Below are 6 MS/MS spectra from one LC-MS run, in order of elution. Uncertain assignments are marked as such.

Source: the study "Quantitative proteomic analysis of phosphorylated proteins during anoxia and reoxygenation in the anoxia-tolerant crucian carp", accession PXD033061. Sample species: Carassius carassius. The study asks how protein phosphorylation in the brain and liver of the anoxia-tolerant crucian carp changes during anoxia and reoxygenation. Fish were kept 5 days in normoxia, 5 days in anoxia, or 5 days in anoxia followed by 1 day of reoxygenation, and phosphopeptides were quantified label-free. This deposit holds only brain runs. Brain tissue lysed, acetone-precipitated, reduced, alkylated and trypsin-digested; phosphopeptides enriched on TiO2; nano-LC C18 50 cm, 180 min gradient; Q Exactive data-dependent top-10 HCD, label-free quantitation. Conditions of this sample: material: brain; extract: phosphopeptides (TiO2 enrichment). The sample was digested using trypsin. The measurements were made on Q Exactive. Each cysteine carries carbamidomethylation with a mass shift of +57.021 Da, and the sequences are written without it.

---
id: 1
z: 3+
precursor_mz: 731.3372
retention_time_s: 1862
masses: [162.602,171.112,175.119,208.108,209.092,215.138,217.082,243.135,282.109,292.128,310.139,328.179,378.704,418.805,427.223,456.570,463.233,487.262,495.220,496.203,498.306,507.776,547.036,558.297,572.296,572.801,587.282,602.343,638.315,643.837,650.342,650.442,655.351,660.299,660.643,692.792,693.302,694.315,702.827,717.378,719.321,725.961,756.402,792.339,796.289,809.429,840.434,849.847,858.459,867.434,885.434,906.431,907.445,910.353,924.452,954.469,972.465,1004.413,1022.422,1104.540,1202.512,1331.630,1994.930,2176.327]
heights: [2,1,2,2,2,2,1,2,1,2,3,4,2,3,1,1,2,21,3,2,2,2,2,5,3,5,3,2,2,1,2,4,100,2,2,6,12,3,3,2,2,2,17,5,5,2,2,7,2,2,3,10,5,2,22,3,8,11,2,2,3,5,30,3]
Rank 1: ELVRQNS(ph)DPTSETPAPQSR [firm, 99%]
Calculated monoisotopic mass: 2190.9907 Da
Labelled peaks: y1 = 175.119, a2 = 215.138, internal SE = 217.082, b2 = 243.135, y6++ = 328.179, y7++ = 378.704, y4 = 487.262, b4 = 498.306, y5 = 558.297, y6-NH3 = 638.315, y6 = 655.351, y7 = 756.402, b7-H3PO4 = 809.429, y8-H2O = 867.434, y8 = 885.434, b8-H3PO4 = 924.452, y9-H2O = 954.469, y9 = 972.465, b8-H2O = 1004.413, b8 = 1022.422, b10-H2O = 1202.512

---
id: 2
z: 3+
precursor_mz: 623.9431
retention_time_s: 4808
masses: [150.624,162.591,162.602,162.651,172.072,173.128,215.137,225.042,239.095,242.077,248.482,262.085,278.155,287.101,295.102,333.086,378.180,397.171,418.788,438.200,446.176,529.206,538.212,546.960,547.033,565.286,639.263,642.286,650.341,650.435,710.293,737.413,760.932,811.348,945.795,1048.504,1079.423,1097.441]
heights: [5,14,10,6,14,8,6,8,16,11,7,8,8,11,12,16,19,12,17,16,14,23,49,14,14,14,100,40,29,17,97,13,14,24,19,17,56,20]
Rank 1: N(deam)GCITIIGGGDTATCCAK [good, 90%]
Calculated monoisotopic mass: 1868.8067 Da
Labelled peaks: internal GGG = 172.072, internal TC = 262.085, internal GGGD = 287.101, b3 = 333.086, y3 = 378.180, y7-H2O++ = 397.171, b4 = 446.176, b5-H2O = 529.206, y4 = 538.212, y5 = 639.263, b6-H2O = 642.286, y6 = 710.293, y7 = 811.348, y11-H2O = 1079.423, y11 = 1097.441

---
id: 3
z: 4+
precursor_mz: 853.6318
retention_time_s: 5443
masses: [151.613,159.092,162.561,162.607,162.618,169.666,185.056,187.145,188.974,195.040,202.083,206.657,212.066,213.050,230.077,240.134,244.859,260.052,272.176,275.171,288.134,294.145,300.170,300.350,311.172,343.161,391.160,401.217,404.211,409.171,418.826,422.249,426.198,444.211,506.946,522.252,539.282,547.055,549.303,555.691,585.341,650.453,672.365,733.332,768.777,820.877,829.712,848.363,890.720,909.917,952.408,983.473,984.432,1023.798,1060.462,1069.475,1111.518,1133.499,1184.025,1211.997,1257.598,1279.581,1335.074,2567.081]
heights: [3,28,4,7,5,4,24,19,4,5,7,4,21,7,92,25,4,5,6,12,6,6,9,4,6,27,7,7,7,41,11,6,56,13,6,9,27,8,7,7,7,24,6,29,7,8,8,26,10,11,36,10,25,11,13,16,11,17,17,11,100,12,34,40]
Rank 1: DNLTLWTSDTQGDGEEQNKPALQDAEEEKQ with a sodium ion in place of a proton (+21.982 Da); the site is not settled [tentative, 40%]
Labelled peaks: W immonium = 159.092, a2 = 202.083, b2-H2O = 212.066, b2-NH3 = 213.050, b2 = 230.077, internal LW-CO = 272.176, y2 = 275.171, internal WT = 288.134, internal LW = 300.170, b3 = 343.161, internal TLW = 401.217, y3 = 404.211, b4-H2O = 426.198, b4 = 444.211, b5-H2O = 539.282, y6 = 733.332, y7 = 848.363, y25+++ = 952.408, y27+++ = 1023.798, y11 = 1257.598, y24++ = 1335.074

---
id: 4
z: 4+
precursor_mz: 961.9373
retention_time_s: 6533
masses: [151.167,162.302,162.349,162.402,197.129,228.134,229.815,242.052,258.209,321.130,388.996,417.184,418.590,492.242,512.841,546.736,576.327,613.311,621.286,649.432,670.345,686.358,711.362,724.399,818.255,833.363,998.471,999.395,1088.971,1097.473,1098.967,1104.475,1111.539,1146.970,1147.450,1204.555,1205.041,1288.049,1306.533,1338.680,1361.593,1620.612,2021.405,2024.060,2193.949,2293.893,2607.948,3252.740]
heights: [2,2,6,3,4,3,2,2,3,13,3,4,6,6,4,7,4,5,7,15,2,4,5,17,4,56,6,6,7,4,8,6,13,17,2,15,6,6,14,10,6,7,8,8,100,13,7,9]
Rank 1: TLTHSAICNLNITLPVYS(ph)KESDSEQEPDEETSR via the M+1 peak [tentative, 55%] or TLTHSAICNLNITLPVYSKES(ph)DSEQEPDEETSR via the M+1 peak [speculative, 30%]
The peaks do not settle the modification site.
Labelled peaks under the best match: b2-H2O = 197.129, internal NL = 228.134, y7++ = 417.184, y4 = 492.242, b11++ = 613.311, y5 = 621.286, b13-H2O++ = 711.362, b7 = 724.399, y7 = 833.363, b9 = 998.471, y19-H3PO4++ = 1097.473, b10 = 1111.539, y21-H3PO4++ = 1204.555, y11 = 1306.533, b12 = 1338.680, y14-NH3 = 1620.612, y19-H3PO4 = 2193.949

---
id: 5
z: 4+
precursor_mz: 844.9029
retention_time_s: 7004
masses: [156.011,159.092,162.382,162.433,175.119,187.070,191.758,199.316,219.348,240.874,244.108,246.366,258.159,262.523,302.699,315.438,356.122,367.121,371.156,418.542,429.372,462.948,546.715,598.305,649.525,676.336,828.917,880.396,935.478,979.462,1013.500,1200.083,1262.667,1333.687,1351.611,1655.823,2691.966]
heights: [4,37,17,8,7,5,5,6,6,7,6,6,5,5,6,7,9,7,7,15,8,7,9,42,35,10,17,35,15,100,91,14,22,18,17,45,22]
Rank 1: VDCHTGPIVWGEPGTN(deam)GQHAFYQLIHQGTR [tentative, 50%] or VDCHTGPIVWGEPGTNGQ(deam)HAFYQLIHQGTR [tentative, 40%]
Labelled peaks under the best match: W immonium = 159.092, y1 = 175.119, internal GE = 187.070, internal WG = 244.108, y2-H2O = 258.159, internal PGTN(deam) = 371.156, y5 = 598.305, b8 = 880.396, b9 = 979.462, y18++ = 1013.500, y10 = 1262.667, y11 = 1333.687, b12 = 1351.611, y14 = 1655.823

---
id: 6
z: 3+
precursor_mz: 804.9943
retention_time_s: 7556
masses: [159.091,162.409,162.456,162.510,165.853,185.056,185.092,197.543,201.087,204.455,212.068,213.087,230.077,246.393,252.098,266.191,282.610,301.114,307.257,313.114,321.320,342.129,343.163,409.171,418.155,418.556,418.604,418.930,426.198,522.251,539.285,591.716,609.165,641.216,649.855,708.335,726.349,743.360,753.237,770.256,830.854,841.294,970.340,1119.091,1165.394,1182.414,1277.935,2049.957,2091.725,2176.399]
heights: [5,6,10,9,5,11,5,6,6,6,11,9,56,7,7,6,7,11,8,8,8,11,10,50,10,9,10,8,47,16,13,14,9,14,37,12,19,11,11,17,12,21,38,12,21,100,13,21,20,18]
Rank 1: DNLTLWTSDNAPDEAEAGDGGEN, carrying a sodium ion in place of a proton (+21.982 Da) at an undetermined site [tentative, 40%]
Labelled peaks: W immonium = 159.091, internal PD-CO = 185.092, internal EA = 201.087, b2-H2O = 212.068, internal PD = 213.087, b2 = 230.077, y3-H2O = 301.114, internal PDE = 342.129, b3 = 343.163, internal TSDN = 418.155, b4-H2O = 426.198, b5-H2O = 539.285, y7 = 641.216, b6-NH3 = 726.349, b6 = 743.360, y8-NH3 = 753.237, y8 = 770.256, y9 = 841.294, y10 = 970.340, y12-NH3 = 1165.394, y12 = 1182.414